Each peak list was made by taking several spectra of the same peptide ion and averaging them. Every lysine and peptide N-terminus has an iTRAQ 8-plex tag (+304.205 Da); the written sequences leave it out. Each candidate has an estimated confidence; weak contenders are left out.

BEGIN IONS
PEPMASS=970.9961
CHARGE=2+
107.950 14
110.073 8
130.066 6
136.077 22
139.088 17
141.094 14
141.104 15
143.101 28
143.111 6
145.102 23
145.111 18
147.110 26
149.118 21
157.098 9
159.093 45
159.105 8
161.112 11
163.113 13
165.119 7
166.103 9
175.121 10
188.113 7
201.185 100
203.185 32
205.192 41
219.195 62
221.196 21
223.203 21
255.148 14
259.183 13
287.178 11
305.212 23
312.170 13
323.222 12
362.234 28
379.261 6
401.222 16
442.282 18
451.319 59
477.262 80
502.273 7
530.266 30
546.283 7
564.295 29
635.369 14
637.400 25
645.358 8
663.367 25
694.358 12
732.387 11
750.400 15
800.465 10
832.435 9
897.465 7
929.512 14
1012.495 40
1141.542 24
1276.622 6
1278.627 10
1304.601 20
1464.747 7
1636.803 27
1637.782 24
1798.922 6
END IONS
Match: GDSVSFDEYWK (confidence 99%)
Formula: C75[13C]14H129N19[15N]2O27
Calculated mass: 1939.9777 Da
Bond coverage: 10 of 10
Protein: Methionine--tRNA ligase (metG, P00959)
Organism: Escherichia coli
Marked peaks: 136.077 [immonium Y]; 159.093 [immonium W]; 305.212 [tag ion]; 362.234 [b1]; 451.319 [y1]; 477.262 [b2]; 546.283 [b3-H2O]; 564.295 [b3]; 635.369 [a4]; 637.400 [y2]; 645.358 [b4-H2O]; 663.367 [b4]; 732.387 [b5-H2O]; 750.400 [b5]; 800.465 [y3]; 897.465 [b6]; 929.512 [y4]; 1012.495 [b7]; 1141.542 [b8]; 1276.622 [a9]; 1278.627 [y7]; 1304.601 [b9]; 1464.747 [y9]

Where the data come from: Sample origin: Escherichia coli. Fragmented using HCD.